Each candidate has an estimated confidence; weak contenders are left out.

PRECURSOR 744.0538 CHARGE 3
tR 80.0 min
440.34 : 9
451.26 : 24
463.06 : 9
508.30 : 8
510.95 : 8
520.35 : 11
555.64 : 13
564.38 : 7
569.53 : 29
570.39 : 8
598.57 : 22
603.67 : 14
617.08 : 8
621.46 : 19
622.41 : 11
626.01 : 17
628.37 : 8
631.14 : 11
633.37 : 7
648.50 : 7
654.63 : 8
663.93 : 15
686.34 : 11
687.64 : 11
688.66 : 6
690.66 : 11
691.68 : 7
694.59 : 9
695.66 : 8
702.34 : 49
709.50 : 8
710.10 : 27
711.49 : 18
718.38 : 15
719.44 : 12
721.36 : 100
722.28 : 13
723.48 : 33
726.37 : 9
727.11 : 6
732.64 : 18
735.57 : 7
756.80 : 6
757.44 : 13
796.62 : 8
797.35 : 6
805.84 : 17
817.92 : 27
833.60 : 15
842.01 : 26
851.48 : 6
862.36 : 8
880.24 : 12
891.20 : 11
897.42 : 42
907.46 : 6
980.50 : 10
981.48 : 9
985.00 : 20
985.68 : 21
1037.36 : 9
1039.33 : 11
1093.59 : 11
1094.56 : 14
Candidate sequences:
- [TMTpro]-FSFHTNVLEDN[Deamidated]IGYLR 90%
Mods: a TMTpro tag on the N-terminus and deamidation on N11 | Calculated mass: 2229.1391 Da | Mass error: +0.2 ppm | Bond coverage: 7 of 15 | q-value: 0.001 | Protein match: Retinol-binding protein 3 (RBP3, P10745) | Species: Homo sapiens | Precursor neutral mass: 2229.140 Da | Order taken from the database: F1-F3, H4-V7, D10-N11, Y14-R16
Peak identities:
440.34 : 9 none
451.26 : 24 y3
463.06 : 9 none
508.30 : 8 y4
510.95 : 8 none
520.35 : 11 none
555.64 : 13 none
564.38 : 7 none
569.53 : 29 b7 2+
570.39 : 8 none
598.57 : 22 none
603.67 : 14 none
617.08 : 8 none
621.46 : 19 y5
622.41 : 11 none
626.01 : 17 b8 2+
628.37 : 8 none
631.14 : 11 none
633.37 : 7 none
648.50 : 7 none
654.63 : 8 none
663.93 : 15 none
686.34 : 11 b3
687.64 : 11 none
688.66 : 6 none
690.66 : 11 b9 2+
691.68 : 7 none
694.59 : 9 none
695.66 : 8 none
702.34 : 49 none
709.50 : 8 none
710.10 : 27 none
711.49 : 18 none
718.38 : 15 y6-H2O
719.44 : 12 none
721.36 : 100 none
722.28 : 13 none
723.48 : 33 none
726.37 : 9 none
727.11 : 6 none
732.64 : 18 none
735.57 : 7 none
756.80 : 6 none
757.44 : 13 none
796.62 : 8 none
797.35 : 6 none
805.84 : 17 none
817.92 : 27 none
833.60 : 15 none
842.01 : 26 none
851.48 : 6 y7
862.36 : 8 none
880.24 : 12 none
891.20 : 11 none
897.42 : 42 none
907.46 : 6 none
980.50 : 10 y8
981.48 : 9 none
985.00 : 20 none
985.68 : 21 none
1037.36 : 9 none
1039.33 : 11 none
1093.59 : 11 y9
1094.56 : 14 none

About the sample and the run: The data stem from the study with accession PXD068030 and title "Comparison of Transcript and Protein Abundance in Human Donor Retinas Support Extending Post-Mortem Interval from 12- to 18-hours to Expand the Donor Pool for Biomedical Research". Derived from Homo sapiens. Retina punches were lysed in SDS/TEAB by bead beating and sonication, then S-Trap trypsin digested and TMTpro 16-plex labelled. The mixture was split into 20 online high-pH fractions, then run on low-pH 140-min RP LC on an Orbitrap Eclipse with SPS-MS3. The sample: material: retina (macular punch inferior to fovea); mixed in multiplex: post-mortem interval 12 h and 18 h, 7 donors; fraction: high pH fraction 29% acetonitrile. The digestion used trypsin. Peptides were fragmented with CID and the spectra were recorded on Orbitrap Eclipse. Fragment m/z values are accurate only to about 0.5.